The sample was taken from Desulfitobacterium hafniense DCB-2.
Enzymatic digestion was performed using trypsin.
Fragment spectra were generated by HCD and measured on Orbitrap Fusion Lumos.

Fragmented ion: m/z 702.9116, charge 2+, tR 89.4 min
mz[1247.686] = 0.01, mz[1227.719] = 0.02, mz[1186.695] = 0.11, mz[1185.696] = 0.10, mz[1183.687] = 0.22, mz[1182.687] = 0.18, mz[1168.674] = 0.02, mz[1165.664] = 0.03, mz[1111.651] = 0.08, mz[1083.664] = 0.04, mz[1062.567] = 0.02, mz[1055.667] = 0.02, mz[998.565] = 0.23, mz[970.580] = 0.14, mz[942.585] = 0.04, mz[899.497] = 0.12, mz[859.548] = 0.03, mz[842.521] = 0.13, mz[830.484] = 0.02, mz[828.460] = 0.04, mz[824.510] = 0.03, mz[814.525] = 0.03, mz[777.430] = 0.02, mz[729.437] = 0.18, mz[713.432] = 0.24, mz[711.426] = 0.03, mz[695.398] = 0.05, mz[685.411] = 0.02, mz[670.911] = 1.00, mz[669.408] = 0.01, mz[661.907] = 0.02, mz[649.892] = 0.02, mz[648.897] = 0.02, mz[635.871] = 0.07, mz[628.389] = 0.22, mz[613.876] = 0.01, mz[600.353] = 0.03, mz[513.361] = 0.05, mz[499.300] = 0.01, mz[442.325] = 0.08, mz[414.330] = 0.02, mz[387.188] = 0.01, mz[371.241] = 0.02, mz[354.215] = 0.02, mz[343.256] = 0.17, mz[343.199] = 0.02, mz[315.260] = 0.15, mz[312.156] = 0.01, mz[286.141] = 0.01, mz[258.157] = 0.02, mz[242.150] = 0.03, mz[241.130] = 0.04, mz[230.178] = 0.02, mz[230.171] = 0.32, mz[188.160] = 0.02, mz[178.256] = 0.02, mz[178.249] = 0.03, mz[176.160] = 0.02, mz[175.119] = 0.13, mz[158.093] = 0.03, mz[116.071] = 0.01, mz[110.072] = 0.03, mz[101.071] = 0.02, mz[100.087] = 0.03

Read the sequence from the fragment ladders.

The neutral mass of the precursor (m/z 702.9116, 2+) is 1403.809 Da.

y series, C-terminal residue first, counted from water plus a proton (19.018):
y1 175.119: +156.101 = R
y(n) 777.430: +602.311 = an unassigned stretch
y(n) 1062.567: +285.137 = a gap that could be E + R, or V + W
The whole peptide (MH+) lies 342.25 above the last y ion, matching L/I with the terminal +229.16

Beginning at a proton (1.007), read the b ions from the N-terminus:
b1 343.256: +342.249 = L/I with the terminal +229.16
b2 442.325: +99.069 = V
b3 513.361: +71.036 = A
b4 628.389: +115.028 = D
b5 729.437: +101.048 = T
b6 842.521: +113.084 = L/I
b7 970.580: +128.059 = Q
b8 1083.664: +113.084 = L/I
MH+ - H2O - last b ion: 303.14 = a gap that could be M(+15.99) + R

Joining the ladders at b 1083.664 and y 175.119: 147.04 = M(+15.99)

Match: [+229.1629]-IVADTLQLM[+15.9949]R, calculated mass 1403.801 Da. The steps do not tell L from I, so the letters chosen there are not shown by the ladders.

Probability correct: 99%
Peak labels:
p-CH4SO^2 670.911
tag ion 230.171
y6-CH4SO 713.432
y9-CH4SO 998.565
b4 628.389
b5 729.437
b1 343.256
a1 315.260
b7 970.580
y1 175.119
b6 842.521
y8-CH4SO 899.497
b2 442.325
b3 513.361
b8 1083.664
y7-CH4SO 828.460
a7 942.585
b5-H2O 711.426
b6-H2O 824.510
y1-NH3 158.093
a6 814.525
a2 414.330
imm Q 101.071
y3-CH4SO 371.241
y6 777.430
y2-CH4SO 258.157
int(TLQ) 343.199
a8 1055.667
y9 1062.567
y4-CH4SO 499.300
int(VAD) 286.141
int(VADT) 387.188